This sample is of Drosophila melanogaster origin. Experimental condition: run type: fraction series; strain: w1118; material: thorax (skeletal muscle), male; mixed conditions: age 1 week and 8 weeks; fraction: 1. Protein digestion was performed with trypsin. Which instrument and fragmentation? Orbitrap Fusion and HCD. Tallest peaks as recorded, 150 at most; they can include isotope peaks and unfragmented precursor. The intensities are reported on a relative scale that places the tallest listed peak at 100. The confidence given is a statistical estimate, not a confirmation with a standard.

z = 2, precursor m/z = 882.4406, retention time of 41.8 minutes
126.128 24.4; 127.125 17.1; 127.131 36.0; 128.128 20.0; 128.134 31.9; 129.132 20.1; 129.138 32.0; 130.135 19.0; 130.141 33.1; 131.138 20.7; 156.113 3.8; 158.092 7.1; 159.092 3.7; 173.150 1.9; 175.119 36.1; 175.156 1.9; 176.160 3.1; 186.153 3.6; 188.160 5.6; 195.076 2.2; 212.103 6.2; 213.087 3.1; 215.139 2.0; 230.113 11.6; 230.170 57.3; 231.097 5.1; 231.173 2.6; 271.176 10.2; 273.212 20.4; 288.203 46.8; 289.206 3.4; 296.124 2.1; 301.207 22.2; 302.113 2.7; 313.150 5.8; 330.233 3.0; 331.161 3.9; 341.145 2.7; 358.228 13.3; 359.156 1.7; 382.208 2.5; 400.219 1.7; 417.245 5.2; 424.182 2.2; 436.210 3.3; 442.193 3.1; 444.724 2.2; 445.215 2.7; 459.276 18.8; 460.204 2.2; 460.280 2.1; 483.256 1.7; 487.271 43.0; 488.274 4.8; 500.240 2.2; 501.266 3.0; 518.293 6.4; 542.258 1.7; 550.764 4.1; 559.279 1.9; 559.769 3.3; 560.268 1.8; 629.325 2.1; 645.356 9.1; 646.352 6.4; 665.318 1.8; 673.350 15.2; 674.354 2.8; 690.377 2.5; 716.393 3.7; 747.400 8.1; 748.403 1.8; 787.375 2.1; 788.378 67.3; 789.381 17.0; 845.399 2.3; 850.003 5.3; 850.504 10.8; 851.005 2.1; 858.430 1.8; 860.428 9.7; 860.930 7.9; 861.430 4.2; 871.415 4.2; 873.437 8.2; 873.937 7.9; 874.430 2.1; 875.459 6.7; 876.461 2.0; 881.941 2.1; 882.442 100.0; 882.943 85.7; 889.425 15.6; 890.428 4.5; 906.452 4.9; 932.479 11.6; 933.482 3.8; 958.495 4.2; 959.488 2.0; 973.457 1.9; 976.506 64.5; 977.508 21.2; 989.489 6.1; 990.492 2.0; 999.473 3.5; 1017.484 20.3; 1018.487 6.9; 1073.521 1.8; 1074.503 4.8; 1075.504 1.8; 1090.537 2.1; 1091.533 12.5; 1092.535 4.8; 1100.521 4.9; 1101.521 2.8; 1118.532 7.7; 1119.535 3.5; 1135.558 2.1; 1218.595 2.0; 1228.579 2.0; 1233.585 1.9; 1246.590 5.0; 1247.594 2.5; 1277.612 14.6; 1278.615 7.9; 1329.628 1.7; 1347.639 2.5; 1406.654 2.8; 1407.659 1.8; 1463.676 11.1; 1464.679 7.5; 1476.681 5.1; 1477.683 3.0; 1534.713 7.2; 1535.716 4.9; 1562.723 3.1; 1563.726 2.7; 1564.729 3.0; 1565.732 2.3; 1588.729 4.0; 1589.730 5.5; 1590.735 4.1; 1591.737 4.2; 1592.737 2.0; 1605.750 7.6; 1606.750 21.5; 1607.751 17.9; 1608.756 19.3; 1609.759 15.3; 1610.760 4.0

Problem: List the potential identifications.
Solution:
1. [TMT6plex]-AGEWDTQTQTEIR	confident, 99%

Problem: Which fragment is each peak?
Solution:
- 882.442: precursor^2
- 882.943: precursor^2 M+1
- 788.378: b5
- 976.506: y8
- 230.170: cleaved tag
- 288.203: y2
- 487.271: b3
- 175.119: y1
- 127.131: reporter
- 130.141: reporter
- 129.138: reporter
- 128.134: reporter
- 126.128: reporter
- 301.207: b1
- 977.508: y8 M+1
- 131.138: reporter
- 273.212: a1
- 1017.484: b7
- 129.132: reporter
- 128.128: reporter
- 130.135: reporter
- 459.276: a3
- 127.125: reporter
- 789.381: b5 M+1
- 889.425: b6
- 673.350: b4
- 1277.612: y10
- 358.228: b2
- 1091.533: y9
- 230.113: int TQ
- 1463.676: y12
- 271.176: y2-NH3
- 645.356: a4
- 873.437: precursor-H2O^2
- 747.400: y6
- 873.937: precursor-H2O^2 M+1
- 1278.615: y10 M+1
- 1118.532: b8
- 1464.679: y12 M+1
- 158.092: y1-NH3
- 1018.487: b7 M+1
- 875.459: y7
- 518.293: y4
- 212.103: int TQ-H2O
- 989.489: a7
- 313.150: int TQT-H2O
- 417.245: y3
- 231.097: int TE
- 1476.681: b11
- 1246.590: b9
- 1100.521: b8-H2O
- 1092.535: y9 M+1
- 1074.503: y9-NH3
- 488.274: b3 M+1
- 890.428: b6 M+1
- 871.415: b6-H2O
- 958.495: y8-H2O
- 861.430: a6
- 331.161: int TQT
- 159.092: W immonium
- 1119.535: b8 M+1
- 999.473: b7-H2O
- 289.206: y2 M+1
- 213.087: int TE-H2O
- 1477.683: b11 M+1
- 501.266: y4-NH3
- 330.233: a2
- 1406.654: y11
- 1101.521: b8-H2O M+1
- 674.354: b4 M+1
- 341.145: int QTE-H2O
- 302.113: int WD
- 231.173: cleaved tag M+1
- 1247.594: b9 M+1
- 1347.639: b10
- 460.204: int TQTE
- 1090.537: a8
- 629.325: y5-NH3
- 460.280: a3 M+1
- 990.492: a7 M+1
- 876.461: y7 M+1
- 1228.579: b9-H2O
- 1218.595: a9
- 1407.659: y11 M+1
- 858.430: y7-NH3
- 1073.521: y9-H2O
- 748.403: y6 M+1
- 1075.504: y9-NH3 M+1
- 1329.628: b10-H2O
- 359.156: int QTE
- 400.219: y3-NH3

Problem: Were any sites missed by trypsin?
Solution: None were missed.

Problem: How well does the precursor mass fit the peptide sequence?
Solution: The calculated value is m/z 882.4417, and the resulting error is -1.3 ppm.

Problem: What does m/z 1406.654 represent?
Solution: Ion: y11. m/z: 1406.654. Corresponds to the last 11 residues (EWDTQTQTEIR), charge 1+.